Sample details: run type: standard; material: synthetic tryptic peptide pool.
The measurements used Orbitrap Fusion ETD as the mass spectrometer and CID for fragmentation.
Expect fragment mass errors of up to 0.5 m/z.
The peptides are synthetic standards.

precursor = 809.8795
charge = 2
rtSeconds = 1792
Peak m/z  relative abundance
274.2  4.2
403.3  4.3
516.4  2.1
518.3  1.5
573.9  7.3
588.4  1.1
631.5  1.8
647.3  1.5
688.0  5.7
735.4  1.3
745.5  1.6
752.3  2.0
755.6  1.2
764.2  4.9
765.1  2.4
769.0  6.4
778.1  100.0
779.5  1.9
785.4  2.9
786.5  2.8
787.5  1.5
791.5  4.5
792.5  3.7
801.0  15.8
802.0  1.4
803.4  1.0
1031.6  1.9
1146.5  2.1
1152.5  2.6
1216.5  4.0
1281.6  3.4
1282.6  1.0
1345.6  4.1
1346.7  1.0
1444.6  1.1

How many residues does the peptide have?
13 residues long.

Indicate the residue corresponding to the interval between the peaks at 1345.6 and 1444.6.
Gap 99.0: valine (V), residue mass 99.1.

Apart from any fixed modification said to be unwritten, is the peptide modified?
Yes. Present: oxidation on M1.

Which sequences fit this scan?
M(+15.99)PLDDLDREDEVR - almost certain

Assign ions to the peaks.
{"274.2": "y2", "403.3": "y3", "516.4": "y8++", "518.3": "y4", "573.9": "y9++", "647.3": "y5", "688.0": "y11++", "785.4": "y6-H2O", "801.0": "precursor-H2O++", "1146.5": "y9", "1216.5": "b10", "1345.6": "b11", "1346.7": "b11 M+1", "1444.6": "b12"}

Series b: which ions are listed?
b10, b11 and b12.

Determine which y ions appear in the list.
y2, y3, y4, y5, y8, y9 and y11.